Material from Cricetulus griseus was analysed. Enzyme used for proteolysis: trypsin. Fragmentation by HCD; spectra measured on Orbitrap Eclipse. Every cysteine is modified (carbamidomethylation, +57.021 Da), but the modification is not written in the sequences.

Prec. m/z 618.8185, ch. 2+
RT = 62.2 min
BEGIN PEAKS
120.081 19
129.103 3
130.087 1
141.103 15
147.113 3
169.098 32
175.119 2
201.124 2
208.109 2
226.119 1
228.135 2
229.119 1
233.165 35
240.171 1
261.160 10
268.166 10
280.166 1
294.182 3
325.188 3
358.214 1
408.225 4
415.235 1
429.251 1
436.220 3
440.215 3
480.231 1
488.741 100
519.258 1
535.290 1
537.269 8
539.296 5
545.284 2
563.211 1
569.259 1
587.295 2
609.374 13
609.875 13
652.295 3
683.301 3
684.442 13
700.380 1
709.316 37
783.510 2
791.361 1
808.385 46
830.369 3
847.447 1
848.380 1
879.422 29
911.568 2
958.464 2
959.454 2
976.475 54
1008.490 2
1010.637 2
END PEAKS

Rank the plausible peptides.
FLPAVGDENFK
Match confidence: 99%

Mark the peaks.
120.08 Imm-F, 129.10 y1-H2O, 130.09 y1-NH3, 141.10 PA-CO internal, 147.11 y1, 169.10 PA internal, 228.14 AVG internal, 233.17 a2, 261.16 b2, 268.17 PAV internal, 294.18 y2, 325.19 PAVG internal, 358.21 b3, 408.23 y3, 429.25 b4, 440.22 y8(2+), 480.23 y9-NH3(2+), 488.74 y9(2+), 519.26 y4-H2O, 537.27 y4, 545.28 y10(2+), 569.26 PAVGDE internal, 652.30 y5, 709.32 y6, 791.36 y7-NH3, 808.39 y7, 879.42 y8, 958.46 y9-H2O, 959.45 y9-NH3, 976.48 y9

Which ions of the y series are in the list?
y1, y2, y3, y4, y5, y6, y7, y8, y9 and y10.